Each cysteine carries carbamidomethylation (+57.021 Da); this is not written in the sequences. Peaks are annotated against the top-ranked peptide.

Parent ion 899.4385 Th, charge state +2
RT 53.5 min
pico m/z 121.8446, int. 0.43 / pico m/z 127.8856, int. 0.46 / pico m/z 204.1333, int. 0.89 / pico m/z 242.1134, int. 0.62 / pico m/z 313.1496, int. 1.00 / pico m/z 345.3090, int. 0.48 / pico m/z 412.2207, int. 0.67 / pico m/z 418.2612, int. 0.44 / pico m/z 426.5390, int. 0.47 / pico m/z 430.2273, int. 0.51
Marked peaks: 204.1333 y2 +GK; 418.2612 y4 +TI; 430.2273 b5; 313.1496 b4-18; 412.2207 b5-18
Top hit: ATGTVVVCDSGDFATIGK
ID confidence: 0.60
Precursor neutral mass: 1796.862 Da

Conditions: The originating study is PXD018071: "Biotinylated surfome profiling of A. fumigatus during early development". Species of origin: Aspergillus fumigatus CEA10. Sample conditions: strain: CEA10; extract: SDS buffer extract. Cleavage enzyme: trypsin. Recorded on Q Exactive HF.